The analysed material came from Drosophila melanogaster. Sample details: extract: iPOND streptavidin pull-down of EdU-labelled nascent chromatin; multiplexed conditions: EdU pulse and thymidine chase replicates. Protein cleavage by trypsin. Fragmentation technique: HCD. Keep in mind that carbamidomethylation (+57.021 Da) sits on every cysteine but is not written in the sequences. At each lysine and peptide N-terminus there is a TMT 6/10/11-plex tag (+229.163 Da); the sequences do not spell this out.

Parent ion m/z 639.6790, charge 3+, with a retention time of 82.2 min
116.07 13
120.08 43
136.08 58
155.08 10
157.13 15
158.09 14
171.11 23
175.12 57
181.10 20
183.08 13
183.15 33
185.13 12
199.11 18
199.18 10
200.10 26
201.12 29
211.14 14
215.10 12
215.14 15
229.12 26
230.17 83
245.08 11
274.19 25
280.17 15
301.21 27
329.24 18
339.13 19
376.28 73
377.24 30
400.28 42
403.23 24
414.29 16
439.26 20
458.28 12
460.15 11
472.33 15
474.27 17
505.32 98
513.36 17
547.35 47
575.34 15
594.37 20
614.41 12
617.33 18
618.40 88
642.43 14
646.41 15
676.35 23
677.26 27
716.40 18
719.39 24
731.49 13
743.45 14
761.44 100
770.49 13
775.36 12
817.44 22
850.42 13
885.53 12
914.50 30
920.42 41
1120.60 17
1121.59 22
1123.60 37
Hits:
#1 FPSDEDLNGAAVALLR, very likely, 90%
Share of listed intensity explained: 20% | Bond coverage: 7 of 15 | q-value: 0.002 | Protein match: procollagen-proline 4-dioxygenase (PH4alphaEFB, Q9VA69) | Organism: Drosophila melanogaster
Assigned peaks:
- 175.12: y1
- 472.33: y4
- 642.43: y6
- 770.49: y8
- 377.24: b1
- 676.35: b4
- 920.42: b6
- 158.09: y1-NH3
- 120.08: imm F
- 230.17: whole tag